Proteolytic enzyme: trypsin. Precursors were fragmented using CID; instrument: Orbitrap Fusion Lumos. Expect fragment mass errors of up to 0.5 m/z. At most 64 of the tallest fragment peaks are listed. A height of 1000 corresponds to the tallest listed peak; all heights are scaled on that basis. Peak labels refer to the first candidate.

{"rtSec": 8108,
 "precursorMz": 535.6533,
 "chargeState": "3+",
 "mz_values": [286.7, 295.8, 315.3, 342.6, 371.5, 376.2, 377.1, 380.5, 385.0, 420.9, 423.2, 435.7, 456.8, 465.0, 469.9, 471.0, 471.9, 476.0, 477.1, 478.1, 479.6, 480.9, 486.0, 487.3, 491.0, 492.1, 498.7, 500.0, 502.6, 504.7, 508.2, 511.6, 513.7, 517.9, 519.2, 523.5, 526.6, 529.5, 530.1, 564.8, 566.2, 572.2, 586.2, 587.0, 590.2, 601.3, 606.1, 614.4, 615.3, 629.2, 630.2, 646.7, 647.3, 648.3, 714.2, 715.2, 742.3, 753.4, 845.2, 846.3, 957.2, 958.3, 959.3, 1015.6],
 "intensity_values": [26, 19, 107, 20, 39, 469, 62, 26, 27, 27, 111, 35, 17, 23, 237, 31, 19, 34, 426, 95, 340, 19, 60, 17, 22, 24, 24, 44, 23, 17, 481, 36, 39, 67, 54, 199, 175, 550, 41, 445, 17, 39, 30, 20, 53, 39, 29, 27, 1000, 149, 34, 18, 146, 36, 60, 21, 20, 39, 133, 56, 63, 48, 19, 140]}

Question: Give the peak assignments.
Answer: {"376.2": "y1", "477.1": "y2", "590.2": "y3", "647.3": "y4", "714.2": "b4", "845.2": "b5", "423.2": "b5++", "479.6": "b6++", "1015.6": "b7", "508.2": "b7++", "564.8": "b8++", "615.3": "b9++", "572.2": "y3-H2O", "629.2": "y4-H2O", "529.5": "prec-H2O+++", "377.1": "y1 isotope", "478.1": "y2 isotope", "630.2": "y4-H2O isotope", "648.3": "y4 isotope", "715.2": "b4 isotope", "846.3": "b5 isotope"}

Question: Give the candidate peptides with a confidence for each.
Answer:
* (+229.16)-QIQDMLGLTK(+229.16) (99%)

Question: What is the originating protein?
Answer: Protein transport protein Sec23B (SEC23B, Q15437), residues 199 to 208.